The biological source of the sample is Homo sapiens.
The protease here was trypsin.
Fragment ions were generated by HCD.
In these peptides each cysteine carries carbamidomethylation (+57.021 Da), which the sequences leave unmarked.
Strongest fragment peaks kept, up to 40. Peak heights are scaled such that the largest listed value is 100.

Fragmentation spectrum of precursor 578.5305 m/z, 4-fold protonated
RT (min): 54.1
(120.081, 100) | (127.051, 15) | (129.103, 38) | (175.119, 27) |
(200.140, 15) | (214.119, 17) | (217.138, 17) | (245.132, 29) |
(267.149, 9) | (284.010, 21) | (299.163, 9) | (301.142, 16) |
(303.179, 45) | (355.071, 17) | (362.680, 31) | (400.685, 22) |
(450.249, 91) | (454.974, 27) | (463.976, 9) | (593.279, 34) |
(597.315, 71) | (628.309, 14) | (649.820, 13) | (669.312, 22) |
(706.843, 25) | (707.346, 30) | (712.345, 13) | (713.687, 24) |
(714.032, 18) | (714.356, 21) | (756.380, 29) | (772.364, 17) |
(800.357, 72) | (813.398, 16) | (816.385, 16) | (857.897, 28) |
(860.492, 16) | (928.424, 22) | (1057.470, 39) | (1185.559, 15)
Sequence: GDGRPWMVNIKEDTDFFQR - 0.99
Formula: C102H151N29O31S
Cleavages seen: 14 of 18
Order not fixed by the main ion series: G1-D2, G3-W6
Peak annotations: {"120.081": "immonium F", "175.119": "y1+", "214.119": "internal-VN", "299.163": "y4++", "303.179": "y2+", "400.685": "b7++", "450.249": "y3+", "593.279": "y9++", "597.315": "y4+", "649.820": "y10++", "669.312": "b6+", "706.843": "y11++", "707.346": "y11++ 13C", "712.345": "y5+", "713.687": "y17+++", "756.380": "y12++", "772.364": "a7+", "800.357": "b7+", "813.398": "y6+", "857.897": "b15++", "928.424": "y7+", "1057.470": "y8+", "1185.559": "y9+"}